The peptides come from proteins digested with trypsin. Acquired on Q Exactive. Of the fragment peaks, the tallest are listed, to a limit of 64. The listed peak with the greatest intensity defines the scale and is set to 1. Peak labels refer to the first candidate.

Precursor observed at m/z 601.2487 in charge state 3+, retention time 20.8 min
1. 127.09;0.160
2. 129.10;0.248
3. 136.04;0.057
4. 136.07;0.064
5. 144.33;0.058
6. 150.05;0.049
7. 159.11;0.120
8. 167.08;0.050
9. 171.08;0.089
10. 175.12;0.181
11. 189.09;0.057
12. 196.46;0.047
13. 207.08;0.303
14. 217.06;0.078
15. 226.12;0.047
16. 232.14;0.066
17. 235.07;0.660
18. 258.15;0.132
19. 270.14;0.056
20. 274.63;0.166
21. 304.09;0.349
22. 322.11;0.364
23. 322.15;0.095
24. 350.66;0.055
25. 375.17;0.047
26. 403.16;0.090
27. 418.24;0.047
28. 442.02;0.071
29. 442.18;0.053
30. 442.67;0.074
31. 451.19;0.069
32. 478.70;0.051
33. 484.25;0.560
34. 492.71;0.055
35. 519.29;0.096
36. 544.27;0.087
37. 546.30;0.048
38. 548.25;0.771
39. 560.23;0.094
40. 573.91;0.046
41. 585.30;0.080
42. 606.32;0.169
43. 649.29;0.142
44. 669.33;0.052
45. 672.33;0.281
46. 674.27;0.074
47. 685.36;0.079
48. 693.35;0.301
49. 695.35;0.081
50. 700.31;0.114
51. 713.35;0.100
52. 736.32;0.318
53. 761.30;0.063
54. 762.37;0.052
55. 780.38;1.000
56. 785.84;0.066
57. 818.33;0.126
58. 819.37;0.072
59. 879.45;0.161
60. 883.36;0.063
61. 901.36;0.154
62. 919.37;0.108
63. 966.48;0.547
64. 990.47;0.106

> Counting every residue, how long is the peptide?
16 residues long.

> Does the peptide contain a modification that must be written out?
Modified: yes (oxidation on M10 and oxidation on M15).

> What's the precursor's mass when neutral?
M = (m/z − 1.00728) × 3 = 1800.724 Da.

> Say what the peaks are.
y1 +R: 175.12
y2 +M(+15.99): 322.15
y4 +PE: 548.25
y4^2+: 274.63
y5 +T: 649.29
y6 +S: 736.32
y7 +M(+15.99): 883.36
y7^2+: 442.18
y8^2+ +T: 492.71
b5: 560.23
b6 +N: 674.27
b7 +S: 761.30
b8 +G: 818.33
b9 +T: 919.37
y2-64: 258.15
y4-64: 484.25
y5-64: 585.30
y6-64: 672.33
b2-17: 226.12
b3-17^2+: 171.08
b9-18: 901.36
b9-18^2+: 451.19

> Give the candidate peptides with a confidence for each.
KNDSDNSGTM(+15.99)STPEM(+15.99)R
Estimated confidence: confident, 99%
Other possibilities: none close

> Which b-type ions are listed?
b5, b6, b7, b8 and b9.